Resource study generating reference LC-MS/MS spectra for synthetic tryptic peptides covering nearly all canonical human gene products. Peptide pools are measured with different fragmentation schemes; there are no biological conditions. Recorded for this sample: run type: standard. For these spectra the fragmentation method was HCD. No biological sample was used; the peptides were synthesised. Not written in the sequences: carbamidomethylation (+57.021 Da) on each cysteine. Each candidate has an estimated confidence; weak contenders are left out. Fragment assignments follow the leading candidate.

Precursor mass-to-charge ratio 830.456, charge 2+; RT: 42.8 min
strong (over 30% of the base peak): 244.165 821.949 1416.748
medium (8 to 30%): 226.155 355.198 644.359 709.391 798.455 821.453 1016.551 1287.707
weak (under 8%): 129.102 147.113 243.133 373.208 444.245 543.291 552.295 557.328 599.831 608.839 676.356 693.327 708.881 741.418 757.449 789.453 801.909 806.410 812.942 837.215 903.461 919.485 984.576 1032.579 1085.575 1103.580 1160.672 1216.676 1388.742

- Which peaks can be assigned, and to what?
  147.113	y1
244.165	y2
373.208	y3
444.245	y4
557.328	y5
644.359	y6
757.449	y7
984.576	y9
709.391	y12^2
243.133	b2
903.461	b7
1016.551	b8
1103.580	b9
552.295	b9^2
1216.676	b10
608.839	b10^2
1287.707	b11
1416.748	b12
708.881	b12^2
129.102	y1-H2O
226.155	y2-H2O
355.198	y3-H2O
1085.575	b9-H2O
543.291	b9-H2O^2
599.831	b10-H2O^2
821.453	p-H2O^2
821.949	p-NH3^2

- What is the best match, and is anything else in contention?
  LENYRNLLSLAEPK
Est. probability: 0.99

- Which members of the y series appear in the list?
  y1, y2, y3, y4, y5, y6, y7, y9 and y12.

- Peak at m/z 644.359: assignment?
  The ion y6 accounts for m/z 644.359: the last 6 residues (SLAEPK), charge 1+.

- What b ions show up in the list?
  b2, b7, b8, b9, b10, b11 and b12.